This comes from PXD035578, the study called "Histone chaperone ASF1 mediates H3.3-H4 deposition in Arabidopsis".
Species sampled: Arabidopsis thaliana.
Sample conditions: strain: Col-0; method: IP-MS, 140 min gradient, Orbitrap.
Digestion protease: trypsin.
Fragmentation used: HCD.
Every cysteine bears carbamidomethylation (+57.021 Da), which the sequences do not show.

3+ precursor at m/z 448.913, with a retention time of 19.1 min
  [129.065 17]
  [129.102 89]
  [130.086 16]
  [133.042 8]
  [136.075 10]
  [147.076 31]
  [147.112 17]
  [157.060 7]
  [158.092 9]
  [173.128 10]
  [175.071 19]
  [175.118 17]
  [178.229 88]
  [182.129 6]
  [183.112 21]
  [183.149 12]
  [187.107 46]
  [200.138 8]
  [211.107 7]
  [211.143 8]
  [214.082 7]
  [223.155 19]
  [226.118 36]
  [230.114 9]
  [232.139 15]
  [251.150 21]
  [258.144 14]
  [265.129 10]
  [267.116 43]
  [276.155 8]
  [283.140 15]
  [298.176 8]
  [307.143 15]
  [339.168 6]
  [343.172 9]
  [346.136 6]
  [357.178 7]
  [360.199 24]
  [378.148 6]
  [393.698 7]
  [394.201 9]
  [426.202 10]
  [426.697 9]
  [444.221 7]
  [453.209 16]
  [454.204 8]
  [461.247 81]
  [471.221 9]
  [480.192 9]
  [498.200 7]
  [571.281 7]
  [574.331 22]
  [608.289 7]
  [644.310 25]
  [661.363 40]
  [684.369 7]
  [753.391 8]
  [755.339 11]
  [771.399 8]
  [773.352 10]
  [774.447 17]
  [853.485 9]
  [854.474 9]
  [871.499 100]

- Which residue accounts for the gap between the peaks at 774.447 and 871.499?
  Spacing 97.052 -> proline (P), residue mass 97.053.

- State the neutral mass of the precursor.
  Result 1343.717 Da; calc: (m/z − 1.00728) × 3.

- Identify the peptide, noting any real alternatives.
  SSGNKPLSITQGR, probability 0.99

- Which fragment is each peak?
  a2	147.076
b2-H2O	157.060
y1-NH3	158.092
b2	175.071
y1	175.118
b3-H2O	214.082
y2	232.139
internal PLS	298.176
y3-NH3	343.172
b4	346.136
y3	360.199
y4-NH3	444.221
y4	461.247
b6	571.281
y5	574.331
y6	661.363
b7	684.369
b8-H2O	753.391
b8	771.399
y7	774.447
y8-H2O	853.485
y8-NH3	854.474
y8	871.499